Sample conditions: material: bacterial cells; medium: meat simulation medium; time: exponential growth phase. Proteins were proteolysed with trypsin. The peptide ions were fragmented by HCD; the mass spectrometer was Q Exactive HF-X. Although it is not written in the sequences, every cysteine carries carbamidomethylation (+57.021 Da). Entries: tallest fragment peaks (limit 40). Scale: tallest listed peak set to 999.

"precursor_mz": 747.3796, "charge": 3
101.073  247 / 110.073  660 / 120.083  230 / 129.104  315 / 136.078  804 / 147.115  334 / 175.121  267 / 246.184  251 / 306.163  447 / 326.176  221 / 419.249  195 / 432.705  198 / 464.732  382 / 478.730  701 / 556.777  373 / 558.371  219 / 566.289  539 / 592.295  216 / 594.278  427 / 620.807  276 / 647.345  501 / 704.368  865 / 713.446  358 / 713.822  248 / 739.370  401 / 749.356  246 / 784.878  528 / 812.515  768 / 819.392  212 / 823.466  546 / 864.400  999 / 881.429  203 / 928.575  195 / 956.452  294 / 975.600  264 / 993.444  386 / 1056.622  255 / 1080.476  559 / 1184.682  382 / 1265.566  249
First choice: KPVFLQVYGQSECGPMIMR 99%
Elemental formula: C99H158N26O27S3 | Bonds covered: 11 of 18 | From protein: Acyl-CoA synthetase (RAK27_14900, A0AAW9JZ88) | Protein positions: 304-322 | Organism: Carnobacterium maltaromaticum | Measured neutral mass: 2239.117 Da | Residues the ladder does not order: K1-Q6, G9-Q10, P15-M16
Peak labels: 864.400 y7+ | 704.368 y6+ | 136.078 imm(Y) | 812.515 b7+ | 1080.476 y9+ | 647.345 y5+ | 306.163 y2+ | 993.444 y8+ | 713.446 b6+ | 175.121 y1+ | 1265.566 y11+ | 101.073 imm(Q) | 120.083 imm(F) | 432.705 y7++ | 419.249 y3+